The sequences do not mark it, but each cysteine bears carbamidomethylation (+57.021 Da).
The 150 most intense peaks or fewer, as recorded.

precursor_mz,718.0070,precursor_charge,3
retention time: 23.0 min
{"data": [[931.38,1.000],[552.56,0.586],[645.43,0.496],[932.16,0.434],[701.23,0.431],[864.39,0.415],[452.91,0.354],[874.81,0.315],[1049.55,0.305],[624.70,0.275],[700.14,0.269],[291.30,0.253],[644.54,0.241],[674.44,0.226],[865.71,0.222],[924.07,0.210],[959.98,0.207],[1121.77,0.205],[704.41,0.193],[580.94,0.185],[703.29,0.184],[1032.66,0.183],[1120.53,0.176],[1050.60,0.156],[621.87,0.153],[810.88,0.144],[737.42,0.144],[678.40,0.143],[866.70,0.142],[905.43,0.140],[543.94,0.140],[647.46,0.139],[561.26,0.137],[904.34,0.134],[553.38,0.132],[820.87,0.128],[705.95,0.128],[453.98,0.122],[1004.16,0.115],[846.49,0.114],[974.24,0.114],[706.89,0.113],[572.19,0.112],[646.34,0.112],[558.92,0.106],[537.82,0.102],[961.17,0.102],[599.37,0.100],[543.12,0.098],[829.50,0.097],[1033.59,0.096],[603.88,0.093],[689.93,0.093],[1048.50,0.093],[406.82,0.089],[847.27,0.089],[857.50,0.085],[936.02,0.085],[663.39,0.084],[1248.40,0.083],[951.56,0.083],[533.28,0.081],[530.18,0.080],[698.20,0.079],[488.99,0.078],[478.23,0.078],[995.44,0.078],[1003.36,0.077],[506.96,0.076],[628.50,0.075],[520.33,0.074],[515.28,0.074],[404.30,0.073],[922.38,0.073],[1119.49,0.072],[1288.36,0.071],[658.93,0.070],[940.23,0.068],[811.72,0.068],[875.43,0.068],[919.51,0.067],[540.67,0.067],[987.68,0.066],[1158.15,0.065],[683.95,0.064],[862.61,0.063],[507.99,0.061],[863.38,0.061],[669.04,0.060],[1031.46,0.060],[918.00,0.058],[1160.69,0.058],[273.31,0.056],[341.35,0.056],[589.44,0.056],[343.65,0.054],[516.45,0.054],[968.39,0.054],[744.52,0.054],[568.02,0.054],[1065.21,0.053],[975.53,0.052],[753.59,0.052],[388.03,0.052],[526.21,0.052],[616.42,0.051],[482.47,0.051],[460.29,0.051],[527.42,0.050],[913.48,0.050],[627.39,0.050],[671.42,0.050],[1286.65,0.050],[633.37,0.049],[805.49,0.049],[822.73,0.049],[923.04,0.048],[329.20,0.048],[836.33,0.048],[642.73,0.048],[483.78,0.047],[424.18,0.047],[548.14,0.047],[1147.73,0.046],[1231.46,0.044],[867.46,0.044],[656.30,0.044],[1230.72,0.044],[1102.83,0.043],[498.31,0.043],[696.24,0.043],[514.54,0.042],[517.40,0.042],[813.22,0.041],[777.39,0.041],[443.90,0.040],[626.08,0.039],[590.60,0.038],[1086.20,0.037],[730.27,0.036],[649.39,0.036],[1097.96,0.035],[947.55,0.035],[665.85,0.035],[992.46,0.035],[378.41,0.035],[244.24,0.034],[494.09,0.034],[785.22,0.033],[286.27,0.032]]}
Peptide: M[+15.9949]REIVCVQAGQCGN[+0.9840]QIGSK
Assignment confidence: 0.70
Other possibilities: M[+15.9949]REIVCVQAGQCGNQ[+0.9840]IGSK (0.25)
The site of the modification is ambiguous.
From protein: Tubulin beta chain (TB927.1.2330, Q4GYY6); Location: 1-19; Protein's organism: Trypanosoma brucei
Peaks accounted for (top candidate): y3 (291.30); y4 (404.30); b7^2 (452.91); b9^2 (552.56); b10^2 (580.94); b5 (645.43); b5 isotope (646.34); y6 (647.46); y13^2 (674.44); y7 (704.41); b6 (805.49); b14^2 (810.88); y8-H2O (846.49); y8 (864.39); b15^2 (874.81); b7 (904.34); b16^2 (931.38); b17^2 (959.98); y9 (992.46); b8 (1032.66); b8 isotope (1033.59); y10 (1049.55); y10 isotope (1050.60); y11 (1120.53); b10 (1160.69)

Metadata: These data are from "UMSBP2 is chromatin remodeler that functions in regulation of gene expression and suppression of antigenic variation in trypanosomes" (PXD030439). Organism: Trypanosoma brucei. Enzymatic digestion was performed using trypsin. Run on LTQ Orbitrap, fragmented with CID. MS2 resolution: low (0.5 m/z tolerance).